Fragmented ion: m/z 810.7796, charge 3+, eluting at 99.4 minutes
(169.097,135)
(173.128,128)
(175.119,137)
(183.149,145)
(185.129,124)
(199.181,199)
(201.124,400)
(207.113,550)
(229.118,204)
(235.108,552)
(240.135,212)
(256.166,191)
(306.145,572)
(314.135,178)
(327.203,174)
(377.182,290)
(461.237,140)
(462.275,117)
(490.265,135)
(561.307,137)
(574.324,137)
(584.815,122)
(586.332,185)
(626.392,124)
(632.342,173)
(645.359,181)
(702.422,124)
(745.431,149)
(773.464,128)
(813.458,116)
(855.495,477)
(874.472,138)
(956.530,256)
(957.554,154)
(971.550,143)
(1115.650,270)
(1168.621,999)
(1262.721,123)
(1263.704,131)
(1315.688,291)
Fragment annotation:
461.237  y4
574.324  y5 +L
645.359  y6 +A
855.495  y8 +PL
956.530  y9 +T
1168.621  y11 +PD
584.815  y11(2+)
1315.688  y12 +F
235.108  b2 +AY
306.145  b3 +A
377.182  b4 +A
490.265  b5 +L
561.307  b6 +A
632.342  b7 +A
745.431  b8 +L
874.472  b9 +E
1115.650  b11 +KL
1262.721  b12 +F
207.113  a2
462.275  a5
185.129  int AL
256.166  int AAL
314.135  int PDT
327.203  int AALA
Suggested sequence: AYAALAALEKLFPDTPLALEANK 99%
Calculated mass: 2429.3206 Da; Bonds covered: 15 of 22; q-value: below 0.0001; Source protein: Interleukin enhancer-binding factor 3 (Ilf3, Q9Z1X4); Location: 578-600; Species: Mus musculus; Measured neutral mass: 2429.317 Da; Order taken from the database: A1-Y2, K10-L11, P13-D14, P16-L17, E20-K23

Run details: Source species: Mus musculus. Digestion was done with trypsin. MS/MS on Q Exactive HF-X, fragmentation by HCD.